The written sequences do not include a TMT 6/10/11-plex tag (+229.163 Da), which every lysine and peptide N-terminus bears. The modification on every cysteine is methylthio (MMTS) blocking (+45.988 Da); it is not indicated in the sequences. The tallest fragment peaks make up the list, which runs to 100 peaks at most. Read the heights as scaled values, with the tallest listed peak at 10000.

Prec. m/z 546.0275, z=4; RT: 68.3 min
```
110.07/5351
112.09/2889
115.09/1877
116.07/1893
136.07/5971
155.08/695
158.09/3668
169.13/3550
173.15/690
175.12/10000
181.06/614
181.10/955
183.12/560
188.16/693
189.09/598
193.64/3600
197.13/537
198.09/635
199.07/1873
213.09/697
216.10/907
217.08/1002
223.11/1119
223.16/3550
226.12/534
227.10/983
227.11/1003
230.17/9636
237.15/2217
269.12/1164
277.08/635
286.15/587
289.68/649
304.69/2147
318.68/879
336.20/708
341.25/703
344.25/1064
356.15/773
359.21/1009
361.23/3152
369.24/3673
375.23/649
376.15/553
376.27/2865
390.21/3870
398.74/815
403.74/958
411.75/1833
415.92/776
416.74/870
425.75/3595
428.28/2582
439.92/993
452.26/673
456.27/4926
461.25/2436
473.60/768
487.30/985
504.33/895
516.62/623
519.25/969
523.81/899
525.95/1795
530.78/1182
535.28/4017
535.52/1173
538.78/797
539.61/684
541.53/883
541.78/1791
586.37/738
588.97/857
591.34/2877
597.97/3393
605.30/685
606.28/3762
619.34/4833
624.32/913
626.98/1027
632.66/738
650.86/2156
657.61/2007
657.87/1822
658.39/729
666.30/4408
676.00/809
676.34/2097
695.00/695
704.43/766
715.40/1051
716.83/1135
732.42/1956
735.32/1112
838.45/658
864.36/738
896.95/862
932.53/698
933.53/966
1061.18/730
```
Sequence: RSYLTPVRDEESESQR
Estimated confidence: 90%
Other possibilities: none close
Mods: only the fixed ones
Calculated mass: 2180.1025 Da
Matched intensity: 53%
Cleavages seen: 13 of 15
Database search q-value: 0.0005
Precursor neutral mass: 2180.081 Da
Stretches of unproven order: P6-V7, R8-D9
Annotation:
ion	m/z
imm R-17	112.09
imm Y	136.07
y1-17	158.09
internal PV-28	169.13
y1	175.12
internal ES-28	189.09
b1(2+)	193.64
internal PV	197.13
internal SQ-18	198.09
internal ES-18	199.07
internal SQ	216.10
internal ES	217.08
whole tag	230.17
b2(2+)	237.15
y2-17	286.15
b3(2+)	318.68
b4(2+)	375.23
y3	390.21
b5-18(2+)	416.74
b5(2+)	425.75
b9(3+)	439.92
b2-17	456.27
y4	519.25
b7(2+)	523.81
b11(3+)	525.95
prec-18(4+)	541.53
prec-17(4+)	541.78
b13(3+)	597.97
y5	606.28
b3-17	619.34
b14(3+)	626.98
b9-17(2+)	650.86
y11(2+)	666.30
y12(2+)	716.83
b4-17	732.42
y6	735.32
y7	864.36

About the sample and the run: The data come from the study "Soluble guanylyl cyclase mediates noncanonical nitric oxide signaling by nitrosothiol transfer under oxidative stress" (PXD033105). The study covers Mus musculus and Rattus norvegicus. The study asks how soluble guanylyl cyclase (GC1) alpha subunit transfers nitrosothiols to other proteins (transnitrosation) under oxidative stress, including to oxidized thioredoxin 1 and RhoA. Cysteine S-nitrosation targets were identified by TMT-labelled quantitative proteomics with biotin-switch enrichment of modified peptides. Digestion was done with trypsin. Which instrument? Q Exactive HF.